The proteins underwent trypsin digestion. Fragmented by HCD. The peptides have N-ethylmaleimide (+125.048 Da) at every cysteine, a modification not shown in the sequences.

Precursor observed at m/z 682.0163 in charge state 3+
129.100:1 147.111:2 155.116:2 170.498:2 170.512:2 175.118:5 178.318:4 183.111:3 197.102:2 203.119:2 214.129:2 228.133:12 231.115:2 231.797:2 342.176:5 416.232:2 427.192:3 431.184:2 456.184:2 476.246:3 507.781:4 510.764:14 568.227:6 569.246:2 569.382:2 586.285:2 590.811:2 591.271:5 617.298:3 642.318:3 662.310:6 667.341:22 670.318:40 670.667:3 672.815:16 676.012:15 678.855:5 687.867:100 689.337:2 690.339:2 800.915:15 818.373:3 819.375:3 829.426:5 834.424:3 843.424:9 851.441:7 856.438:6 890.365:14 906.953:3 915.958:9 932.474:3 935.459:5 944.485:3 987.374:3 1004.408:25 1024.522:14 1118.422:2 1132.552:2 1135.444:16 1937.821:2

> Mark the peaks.
175.118 -> y(1); 197.102 -> b(2)-NH3; 214.129 -> b(2); 342.176 -> y(3)-NH3; 427.192 -> b(4)-NH3; 510.764 -> b(9)²⁺; 586.285 -> b(11)-NH3²⁺; 590.811 -> y(11)²⁺; 642.318 -> a(6); 670.318 -> b(6); 676.012 -> precursor-H2O³⁺; 678.855 -> b(13)²⁺; 687.867 -> y(13)²⁺; 800.915 -> y(15)²⁺; 834.424 -> b(16)-H2O²⁺; 843.424 -> b(16)²⁺; 851.441 -> y(16)²⁺; 856.438 -> y(8); 906.953 -> y(17)-H2O²⁺; 915.958 -> y(17)²⁺; 935.459 -> b(18)²⁺; 1024.522 -> y(10)

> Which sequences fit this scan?
* GRETPEPPRPAPAPMTPSR: 99%

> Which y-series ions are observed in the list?
y1, y8, y10, y11, y13, y15, y16 and y17.

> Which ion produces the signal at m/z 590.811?
mz=590.811; ion=y(11)²⁺; description=the last 11 residues (RPAPAPMTPSR), charge 2+

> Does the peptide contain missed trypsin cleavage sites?
The count is 1, after R2.